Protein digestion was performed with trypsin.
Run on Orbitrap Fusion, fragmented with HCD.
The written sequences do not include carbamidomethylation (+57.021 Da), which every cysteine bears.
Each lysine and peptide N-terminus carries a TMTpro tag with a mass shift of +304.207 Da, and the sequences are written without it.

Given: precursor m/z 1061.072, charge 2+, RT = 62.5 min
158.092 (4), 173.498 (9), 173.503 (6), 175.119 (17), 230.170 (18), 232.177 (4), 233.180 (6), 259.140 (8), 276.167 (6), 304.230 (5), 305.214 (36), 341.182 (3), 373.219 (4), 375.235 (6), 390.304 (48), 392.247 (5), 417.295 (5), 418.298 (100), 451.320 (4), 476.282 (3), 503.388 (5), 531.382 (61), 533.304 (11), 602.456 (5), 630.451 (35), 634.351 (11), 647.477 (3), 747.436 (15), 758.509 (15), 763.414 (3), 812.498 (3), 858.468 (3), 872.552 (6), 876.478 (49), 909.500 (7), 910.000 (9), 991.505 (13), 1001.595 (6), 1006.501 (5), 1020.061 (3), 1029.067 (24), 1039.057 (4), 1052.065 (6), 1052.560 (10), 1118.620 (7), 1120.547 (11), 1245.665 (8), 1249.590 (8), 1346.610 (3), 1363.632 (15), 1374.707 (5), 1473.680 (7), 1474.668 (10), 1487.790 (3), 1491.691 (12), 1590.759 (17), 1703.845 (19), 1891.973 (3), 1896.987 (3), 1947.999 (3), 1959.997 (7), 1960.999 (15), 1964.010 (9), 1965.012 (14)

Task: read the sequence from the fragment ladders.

Precursor neutral mass is 2120.129 Da (m/z 1061.072, charge state 2+).

With water plus a proton (19.018) as the starting point, the y ladder from the C-terminus reads:
y1 175.119: +156.101 = R
y2 276.167: +101.048 = T
y3 375.235: +99.068 = V
y4 476.282: +101.047 = T
y5 533.304: +57.022 = G
y6 634.351: +101.047 = T
y7 747.436: +113.085 = L/I
y8 876.478: +129.042 = E
y9 991.505: +115.027 = D
y10 1120.547: +129.042 = E
y11 1249.590: +129.043 = E
y12 1363.632: +114.042 = N
y13 1491.691: +128.059 = Q
y14 1590.759: +99.068 = V
y15 1703.845: +113.086 = L/I
Gap between the last y ion and the whole peptide (MH+): 417.29 = L/I with the terminal +304.21

With a proton (1.007) as the starting point, the b ladder from the N-terminus reads:
b1 418.298: +417.291 = L/I with the terminal +304.21
b2 531.382: +113.084 = L/I
b3 630.451: +99.069 = V
b4 758.509: +128.058 = Q
b5 872.552: +114.043 = N
b6 1001.595: +129.043 = E
b8 1245.665: +244.070 = a gap consistent with D + E, or M(+15.99) + P
b9 1374.707: +129.042 = E
b10 1487.790: +113.083 = L/I

ILVQNEEDEITGTVTR matches; calculated mass 2120.129 Da. Note that the steps do not separate L from I.

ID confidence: 99%
Assigned peaks:
| m/z | ion |
|---|---|
| 175.12 | y1 |
| 276.17 | y2 |
| 375.24 | y3 |
| 476.28 | y4 |
| 533.30 | y5 |
| 634.35 | y6 |
| 747.44 | y7 |
| 876.48 | y8 |
| 991.51 | y9 |
| 1120.55 | y10 |
| 1249.59 | y11 |
| 1363.63 | y12 |
| 1491.69 | y13 |
| 1590.76 | y14 |
| 1703.85 | y15 |
| 418.30 | b1 |
| 531.38 | b2 |
| 630.45 | b3 |
| 758.51 | b4 |
| 872.55 | b5 |
| 1001.60 | b6 |
| 1245.67 | b8 |
| 1374.71 | b9 |
| 1487.79 | b10 |
| 158.09 | y1-NH3 |
| 259.14 | y2-NH3 |
| 858.47 | y8-H2O |
| 1346.61 | y12-NH3 |
| 1473.68 | y13-H2O |
| 1474.67 | y13-NH3 |
| 390.30 | a1 |
| 503.39 | a2 |
| 602.46 | a3 |
| 1052.07 | precursor-H2O++ |
| 1052.56 | precursor-NH3++ |
| 305.21 | cleaved tag |